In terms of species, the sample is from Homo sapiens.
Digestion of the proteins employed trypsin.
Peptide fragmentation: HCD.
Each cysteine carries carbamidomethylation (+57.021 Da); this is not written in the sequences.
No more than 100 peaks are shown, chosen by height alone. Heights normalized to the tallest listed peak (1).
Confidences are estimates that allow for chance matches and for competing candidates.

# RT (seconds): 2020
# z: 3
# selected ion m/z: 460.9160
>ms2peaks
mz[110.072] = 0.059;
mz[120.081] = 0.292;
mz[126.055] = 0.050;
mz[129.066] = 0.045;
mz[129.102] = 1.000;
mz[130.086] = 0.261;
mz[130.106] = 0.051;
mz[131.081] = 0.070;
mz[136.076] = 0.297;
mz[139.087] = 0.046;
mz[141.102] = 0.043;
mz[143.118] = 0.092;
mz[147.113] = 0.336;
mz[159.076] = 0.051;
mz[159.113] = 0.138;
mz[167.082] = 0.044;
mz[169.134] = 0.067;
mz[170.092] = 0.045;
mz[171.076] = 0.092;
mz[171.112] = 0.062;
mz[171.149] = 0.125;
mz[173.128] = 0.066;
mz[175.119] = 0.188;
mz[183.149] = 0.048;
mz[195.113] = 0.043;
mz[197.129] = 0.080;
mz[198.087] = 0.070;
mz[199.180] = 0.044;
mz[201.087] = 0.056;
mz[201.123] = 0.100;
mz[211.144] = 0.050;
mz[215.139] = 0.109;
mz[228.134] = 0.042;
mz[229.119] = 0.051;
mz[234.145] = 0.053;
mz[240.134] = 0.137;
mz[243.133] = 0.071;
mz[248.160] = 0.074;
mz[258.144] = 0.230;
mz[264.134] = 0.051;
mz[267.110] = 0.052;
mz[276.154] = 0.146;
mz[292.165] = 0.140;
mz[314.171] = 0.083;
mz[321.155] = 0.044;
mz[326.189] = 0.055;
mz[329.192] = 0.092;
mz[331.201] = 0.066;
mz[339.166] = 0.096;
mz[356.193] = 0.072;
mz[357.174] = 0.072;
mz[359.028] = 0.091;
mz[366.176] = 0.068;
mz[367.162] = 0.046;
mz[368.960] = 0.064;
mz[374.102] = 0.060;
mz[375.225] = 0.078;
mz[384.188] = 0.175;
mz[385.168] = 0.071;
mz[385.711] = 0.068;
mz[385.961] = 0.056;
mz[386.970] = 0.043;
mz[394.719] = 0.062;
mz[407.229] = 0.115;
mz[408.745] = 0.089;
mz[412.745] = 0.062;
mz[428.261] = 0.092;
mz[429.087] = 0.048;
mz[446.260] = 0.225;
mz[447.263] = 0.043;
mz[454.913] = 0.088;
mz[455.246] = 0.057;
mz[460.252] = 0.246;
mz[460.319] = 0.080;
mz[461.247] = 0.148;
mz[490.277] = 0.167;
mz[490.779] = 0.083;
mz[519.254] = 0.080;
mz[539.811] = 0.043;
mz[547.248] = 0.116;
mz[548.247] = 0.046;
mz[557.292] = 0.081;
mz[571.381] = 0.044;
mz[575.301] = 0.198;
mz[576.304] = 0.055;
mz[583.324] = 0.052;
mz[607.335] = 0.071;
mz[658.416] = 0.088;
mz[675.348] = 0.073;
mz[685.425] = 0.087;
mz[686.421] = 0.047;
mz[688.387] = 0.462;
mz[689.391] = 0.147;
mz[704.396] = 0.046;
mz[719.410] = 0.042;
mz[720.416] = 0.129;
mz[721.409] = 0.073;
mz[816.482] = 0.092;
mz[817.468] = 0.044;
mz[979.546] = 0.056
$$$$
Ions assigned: 147.113 [y1], 276.154 [y2], 375.225 [y3], 446.260 [y4], 575.301 [y5], 688.387 [y6], 816.482 [y7], 408.745 [y7^2], 979.546 [y8], 490.277 [y8^2], 539.811 [y9^2], 583.324 [y10^2], 129.102 [y1-H2O], 130.086 [y1-NH3], 258.144 [y2-H2O], 557.292 [y5-H2O], 198.087 [b2-H2O], 384.188 [b4-H2O], 385.168 [b4-NH3], 547.248 [b5-H2O], 675.348 [b6-H2O], 394.719 [b7-H2O^2], 454.913 [precursor-H2O^3], 314.171 [int LEA], 136.076 [immonium Y], 130.106 [y1-H2O 13C], 447.263 [y4 13C], 455.246 [precursor-H2O^3 13C], 490.779 [y8^2 13C], 548.247 [b5-H2O 13C], 576.304 [y5 13C], 689.391 [y6 13C]
Best candidate: QSSVYKLEAVEK 99%
Mods: none
Elemental formula: C61H101N15O21
Calculated mass: 1379.7296 Da
Precursor error: -2.5 ppm
Explained intensity: 49%
Order not shown by the fragments: Q1-S2